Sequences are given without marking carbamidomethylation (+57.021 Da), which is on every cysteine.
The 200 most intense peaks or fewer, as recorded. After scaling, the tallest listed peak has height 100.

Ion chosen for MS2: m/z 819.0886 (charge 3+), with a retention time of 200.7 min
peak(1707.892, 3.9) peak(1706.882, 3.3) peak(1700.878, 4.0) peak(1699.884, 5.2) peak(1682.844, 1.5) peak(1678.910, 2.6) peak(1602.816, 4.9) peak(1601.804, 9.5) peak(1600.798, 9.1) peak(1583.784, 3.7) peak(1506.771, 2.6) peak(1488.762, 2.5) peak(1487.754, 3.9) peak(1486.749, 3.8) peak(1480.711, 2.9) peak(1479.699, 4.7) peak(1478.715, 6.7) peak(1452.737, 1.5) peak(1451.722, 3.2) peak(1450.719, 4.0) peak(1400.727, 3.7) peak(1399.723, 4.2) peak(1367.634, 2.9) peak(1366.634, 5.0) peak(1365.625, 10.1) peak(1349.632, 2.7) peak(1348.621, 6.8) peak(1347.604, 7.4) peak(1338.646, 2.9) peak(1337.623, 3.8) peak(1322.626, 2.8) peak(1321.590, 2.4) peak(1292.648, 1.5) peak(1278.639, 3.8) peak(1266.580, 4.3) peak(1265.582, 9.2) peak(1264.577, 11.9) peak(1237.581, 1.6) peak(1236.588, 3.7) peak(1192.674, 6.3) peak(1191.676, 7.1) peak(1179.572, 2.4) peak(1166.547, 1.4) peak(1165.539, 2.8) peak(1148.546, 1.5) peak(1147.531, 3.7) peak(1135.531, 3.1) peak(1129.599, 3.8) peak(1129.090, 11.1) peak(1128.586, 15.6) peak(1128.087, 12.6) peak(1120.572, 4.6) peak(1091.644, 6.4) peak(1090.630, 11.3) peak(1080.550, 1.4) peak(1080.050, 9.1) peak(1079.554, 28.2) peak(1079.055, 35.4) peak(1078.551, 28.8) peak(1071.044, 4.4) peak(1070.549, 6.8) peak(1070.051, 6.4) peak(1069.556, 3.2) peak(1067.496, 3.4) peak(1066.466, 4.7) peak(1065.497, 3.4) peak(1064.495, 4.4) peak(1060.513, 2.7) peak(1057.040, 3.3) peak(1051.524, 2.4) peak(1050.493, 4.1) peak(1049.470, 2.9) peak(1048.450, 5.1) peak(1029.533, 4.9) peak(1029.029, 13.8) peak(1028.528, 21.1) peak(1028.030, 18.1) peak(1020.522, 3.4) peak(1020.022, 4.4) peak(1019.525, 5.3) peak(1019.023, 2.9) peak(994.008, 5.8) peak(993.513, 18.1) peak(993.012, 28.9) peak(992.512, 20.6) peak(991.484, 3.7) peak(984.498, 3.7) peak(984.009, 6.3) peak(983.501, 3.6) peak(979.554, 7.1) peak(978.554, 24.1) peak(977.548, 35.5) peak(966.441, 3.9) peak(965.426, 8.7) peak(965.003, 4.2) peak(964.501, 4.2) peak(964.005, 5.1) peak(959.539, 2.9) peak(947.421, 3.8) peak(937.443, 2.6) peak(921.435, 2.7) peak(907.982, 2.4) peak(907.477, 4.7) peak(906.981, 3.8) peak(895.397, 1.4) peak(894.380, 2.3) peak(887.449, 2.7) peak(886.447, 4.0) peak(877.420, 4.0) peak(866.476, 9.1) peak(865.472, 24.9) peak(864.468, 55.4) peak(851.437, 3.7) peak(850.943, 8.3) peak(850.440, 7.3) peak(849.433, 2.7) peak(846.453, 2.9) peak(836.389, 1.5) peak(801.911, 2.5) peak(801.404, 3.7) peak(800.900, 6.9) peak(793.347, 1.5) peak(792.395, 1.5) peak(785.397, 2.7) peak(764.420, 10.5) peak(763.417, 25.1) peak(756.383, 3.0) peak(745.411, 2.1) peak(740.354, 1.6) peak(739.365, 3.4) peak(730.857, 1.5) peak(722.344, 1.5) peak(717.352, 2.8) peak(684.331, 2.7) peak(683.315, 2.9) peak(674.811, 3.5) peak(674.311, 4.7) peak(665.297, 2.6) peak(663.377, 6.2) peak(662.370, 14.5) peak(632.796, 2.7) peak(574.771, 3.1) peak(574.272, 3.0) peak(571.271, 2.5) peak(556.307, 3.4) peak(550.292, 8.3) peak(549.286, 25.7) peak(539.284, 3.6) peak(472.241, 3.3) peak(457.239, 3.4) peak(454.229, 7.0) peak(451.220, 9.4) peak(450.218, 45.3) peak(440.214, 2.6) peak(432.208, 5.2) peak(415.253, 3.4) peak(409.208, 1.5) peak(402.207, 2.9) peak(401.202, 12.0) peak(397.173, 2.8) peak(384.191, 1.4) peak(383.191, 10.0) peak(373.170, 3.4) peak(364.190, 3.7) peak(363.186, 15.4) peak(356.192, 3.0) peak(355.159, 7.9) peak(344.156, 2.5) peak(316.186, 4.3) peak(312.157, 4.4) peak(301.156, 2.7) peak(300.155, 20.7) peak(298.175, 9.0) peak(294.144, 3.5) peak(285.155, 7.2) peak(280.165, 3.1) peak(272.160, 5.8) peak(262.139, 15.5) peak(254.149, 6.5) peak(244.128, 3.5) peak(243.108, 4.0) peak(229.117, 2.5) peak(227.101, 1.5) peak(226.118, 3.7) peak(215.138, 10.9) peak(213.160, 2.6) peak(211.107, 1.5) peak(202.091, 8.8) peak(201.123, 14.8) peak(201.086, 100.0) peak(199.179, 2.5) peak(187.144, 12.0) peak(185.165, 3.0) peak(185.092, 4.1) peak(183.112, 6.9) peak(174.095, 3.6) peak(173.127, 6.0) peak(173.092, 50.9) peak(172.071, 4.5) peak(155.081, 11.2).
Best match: AEVTAGNLVNSGETLLTTLVSTDK plus a sodium ion in place of a proton (+21.982 Da), site not determined, 90%
From protein: Resistance-Nodulation-Cell Division (RND) multidrug efflux membrane fusion protein MexE (mexE, Q9I0Y9); Protein positions: 186-209; Species: Pseudomonas aeruginosa; Observed mass: 2454.244 Da
Peak assignments: 262.14 is y2+, 363.19 is y3+, 450.22 is y4+, 549.29 is y5+, 662.37 is y6+, 763.42 is y7+, 864.47 is y8+, 977.55 is y9+, 1090.63 is y10+, 1191.68 is y11+, 1399.72 is y13+, 1486.75 is y14+, 1600.80 is y15+, 800.90 is y15++, 1699.88 is y16+, 850.44 is y16++, 906.98 is y17++, 964.01 is y18++, 992.51 is y19++, 1028.03 is y20++, 1078.55 is y21++, 1128.09 is y22++, 201.09 is b2+, 300.16 is b3+, 401.20 is b4+, 472.24 is b5+, 756.38 is b8+, 1264.58 is b13+, 1365.63 is b14+, 1478.72 is b15+, 244.13 is y2-H2O+, 432.21 is y4-H2O+, 745.41 is y7-H2O+, 846.45 is y8-H2O+, 959.54 is y9-H2O+, 1583.78 is y15-NH3+, 792.40 is y15-NH3++, 1682.84 is y16-NH3+, 983.50 is y19-H2O++, 1019.02 is y20-H2O++, 1019.53 is y20-NH3++, 1069.56 is y21-H2O++, 1070.05 is y21-NH3++, 383.19 is b4-H2O+, 454.23 is b5-H2O+, 739.37 is b8-NH3+, 1347.60 is b14-H2O+, 173.09 is a2+, 272.16 is a3+, 1236.59 is a13+, 1337.62 is a14+, 1450.72 is a15+, 172.07 is int. GN, 173.13 is int. VT-CO, 183.11 is int. VT-H2O, 185.17 is int. LV-CO, 187.14 is int. TL-CO, 201.12 is int. VT, 211.11 is int. EV-H2O, 213.16 is int. LV, 215.14 is int. TL, 229.12 is int. EV, 243.11 is int. AGN, 285.16 is int. GNL, 298.18 is int. LTT-H2O, 316.19 is int. LTT, 344.16 is int. TAGN, 356.19 is int. AGNL, 415.25 is int. TTLV, 174.10 is a2+ iso1, 202.09 is b2+ iso1, 301.16 is b3+ iso1, 364.19 is y3+ iso1, 384.19 is b4-H2O+ iso1, 402.21 is b4+ iso1, 451.22 is y4+ iso1, 550.29 is y5+ iso1, 663.38 is y6+ iso1, 764.42 is y7+ iso1, 801.40 is y15++ iso1, 801.91 is y15++ iso2, 850.94 is y16++ iso1, 865.47 is y8+ iso1, 866.48 is y8+ iso2, 907.48 is y17++ iso1, 907.98 is y17++ iso2, 964.50 is y18++ iso1, 965.00 is y18++ iso2, 978.55 is y9+ iso1, 979.55 is y9+ iso2, 984.01 is y19-H2O++ iso1, 993.01 is y19++ iso1, 993.51 is y19++ iso2, 994.01 is y19++ iso3, 1020.02 is y20-NH3++ iso1, 1020.52 is y20-NH3++ iso2, 1028.53 is y20++ iso1, 1029.03 is y20++ iso2, 1029.53 is y20++ iso3, 1070.55 is y21-NH3++ iso1, 1071.04 is y21-NH3++ iso2, 1079.06 is y21++ iso1, 1079.55 is y21++ iso2, 1080.05 is y21++ iso3, 1128.59 is y22++ iso1, 1129.09 is y22++ iso2, 1129.60 is y22++ iso3, 1192.67 is y11+ iso1, 1237.58 is a13+ iso1, 1265.58 is b13+ iso1, 1266.58 is b13+ iso2, 1366.63 is b14+ iso1, 1367.63 is b14+ iso2, 1400.73 is y13+ iso1, 1451.72 is a15+ iso1, 1452.74 is a15+ iso2, 1487.75 is y14+ iso1, 1488.76 is y14+ iso2, 1601.80 is y15+ iso1, 1602.82 is y15+ iso2, 1700.88 is y16+ iso1

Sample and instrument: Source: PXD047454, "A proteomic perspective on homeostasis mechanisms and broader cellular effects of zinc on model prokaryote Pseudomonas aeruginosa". The sample was obtained from Pseudomonas aeruginosa PAO1. Conditions of this sample: material: cells; medium: M9 minimal medium; time: 16 h (mid-log phase). The protein sample was treated with trypsin for digestion. Which instrument? Q Exactive.